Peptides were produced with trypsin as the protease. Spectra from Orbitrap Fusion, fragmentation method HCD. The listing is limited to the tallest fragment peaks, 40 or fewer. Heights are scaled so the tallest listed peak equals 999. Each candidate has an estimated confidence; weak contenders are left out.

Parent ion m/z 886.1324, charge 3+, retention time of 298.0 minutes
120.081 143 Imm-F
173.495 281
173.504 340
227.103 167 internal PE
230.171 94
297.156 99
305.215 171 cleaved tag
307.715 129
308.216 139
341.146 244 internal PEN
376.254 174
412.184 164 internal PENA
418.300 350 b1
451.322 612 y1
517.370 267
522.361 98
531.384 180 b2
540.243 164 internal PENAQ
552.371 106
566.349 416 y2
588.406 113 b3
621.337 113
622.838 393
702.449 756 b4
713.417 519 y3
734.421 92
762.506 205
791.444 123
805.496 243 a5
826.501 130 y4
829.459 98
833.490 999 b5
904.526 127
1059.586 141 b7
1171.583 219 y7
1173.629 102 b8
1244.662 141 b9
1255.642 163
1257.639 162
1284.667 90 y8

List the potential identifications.
(tmtpro)-LLGNMPENAQIDDDLFDK(tmtpro)
Estimated confidence: almost certain

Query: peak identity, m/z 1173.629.
That peak, m/z 1173.629, is b8: the first 8 residues (LLGNMPEN), charge 1+.

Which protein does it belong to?
Non-SMC condensin I complex, subunit G (Ncapg, E9PWG6), residues 125 to 142.